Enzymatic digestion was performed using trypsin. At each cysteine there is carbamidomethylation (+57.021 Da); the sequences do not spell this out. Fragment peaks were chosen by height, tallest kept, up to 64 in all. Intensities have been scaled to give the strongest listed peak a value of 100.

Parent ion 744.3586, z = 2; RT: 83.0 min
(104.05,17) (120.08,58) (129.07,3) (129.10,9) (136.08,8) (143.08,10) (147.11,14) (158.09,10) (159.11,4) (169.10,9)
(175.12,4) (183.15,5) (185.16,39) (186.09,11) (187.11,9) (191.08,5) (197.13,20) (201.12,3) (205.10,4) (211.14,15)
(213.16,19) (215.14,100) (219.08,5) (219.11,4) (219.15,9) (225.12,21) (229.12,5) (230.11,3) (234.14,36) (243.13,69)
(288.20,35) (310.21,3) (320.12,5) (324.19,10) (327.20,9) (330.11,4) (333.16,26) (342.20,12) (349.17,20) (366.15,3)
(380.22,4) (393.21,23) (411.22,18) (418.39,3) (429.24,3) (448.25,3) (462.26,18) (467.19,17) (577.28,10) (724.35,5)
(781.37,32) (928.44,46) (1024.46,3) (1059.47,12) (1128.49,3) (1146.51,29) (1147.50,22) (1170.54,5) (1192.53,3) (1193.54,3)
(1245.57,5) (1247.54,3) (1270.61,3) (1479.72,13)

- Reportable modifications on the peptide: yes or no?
  The answer is no.

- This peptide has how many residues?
  It has 13 residues.

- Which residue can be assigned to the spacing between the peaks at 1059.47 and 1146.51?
  They sit 87.04 apart, and that matches serine (S) (residue mass 87.03).

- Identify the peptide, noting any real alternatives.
  ELVSMFGFDIDSK
ID confidence: 99%

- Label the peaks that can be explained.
  * 147.11 = y1
* 234.14 = y2
* 349.17 = y3
* 462.26 = y4
* 577.28 = y5
* 724.35 = y6
* 781.37 = y7
* 928.44 = y8
* 1059.47 = y9
* 1146.51 = y10
* 1245.57 = y11
* 243.13 = b2
* 342.20 = b3
* 429.24 = b4
* 129.10 = y1-H2O
* 225.12 = b2-H2O
* 324.19 = b3-H2O
* 411.22 = b4-H2O
* 215.14 = a2
* 159.11 = internal VS-CO
* 169.10 = internal VS-H2O
* 185.16 = internal LV-CO
* 187.11 = internal VS
* 191.08 = internal SM-CO
* 201.12 = internal DI-CO
* 205.10 = internal FG
* 213.16 = internal LV
* 219.08 = internal SM
* 229.12 = internal DI
* 320.12 = internal GFD
* 366.15 = internal SMF
* 467.19 = internal FGFD
* 104.05 = imm(M)
* 120.08 = imm(F)

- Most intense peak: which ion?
  At m/z 215.14 the ion is a2, which denotes the first 2 residues (EL), charge 1+, minus CO.

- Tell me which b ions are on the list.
  b2, b3 and b4.